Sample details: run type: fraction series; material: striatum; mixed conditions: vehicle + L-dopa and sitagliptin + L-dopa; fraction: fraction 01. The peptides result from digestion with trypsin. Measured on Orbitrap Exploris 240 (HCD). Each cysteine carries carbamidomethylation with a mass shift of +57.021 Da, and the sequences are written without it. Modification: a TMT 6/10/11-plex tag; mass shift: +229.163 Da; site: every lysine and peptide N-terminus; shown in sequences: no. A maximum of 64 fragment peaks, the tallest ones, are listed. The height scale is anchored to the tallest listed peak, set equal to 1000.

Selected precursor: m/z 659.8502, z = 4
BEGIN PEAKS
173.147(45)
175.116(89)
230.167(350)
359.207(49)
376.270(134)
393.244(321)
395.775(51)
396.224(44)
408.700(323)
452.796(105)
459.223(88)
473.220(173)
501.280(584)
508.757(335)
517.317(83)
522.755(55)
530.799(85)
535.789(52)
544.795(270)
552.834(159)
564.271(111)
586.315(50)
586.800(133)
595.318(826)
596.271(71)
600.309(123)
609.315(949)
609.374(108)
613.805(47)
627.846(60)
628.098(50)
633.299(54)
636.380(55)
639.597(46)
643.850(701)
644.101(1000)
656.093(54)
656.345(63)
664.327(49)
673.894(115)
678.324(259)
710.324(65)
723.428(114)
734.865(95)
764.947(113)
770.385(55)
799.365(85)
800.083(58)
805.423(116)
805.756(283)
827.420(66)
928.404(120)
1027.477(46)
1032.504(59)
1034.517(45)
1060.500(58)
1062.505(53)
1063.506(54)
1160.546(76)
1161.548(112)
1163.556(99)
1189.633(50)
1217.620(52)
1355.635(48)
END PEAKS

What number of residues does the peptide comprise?
17 residues long.

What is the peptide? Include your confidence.
EERGDEVM[Oxidation]VELAENGKK
Match confidence: 0.99
Lower-ranked matches: nothing close

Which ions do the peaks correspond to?
230.17,intact tag
359.21,b1
376.27,y1
395.78,y3^2
408.70,b5^2
452.80,y4^2
473.22,b6^2
517.32,y5^2
522.76,b7^2
552.83,y6^2
596.27,b8^2
609.37,y7^2
643.85,precursor-CH4SO^4
644.10,precursor-CH4SO^4 13C
673.89,y8^2
710.32,b10^2
723.43,y9^2
799.37,b5-NH3
928.40,b6-NH3
1027.48,b7-NH3
1355.64,b10-CH4SO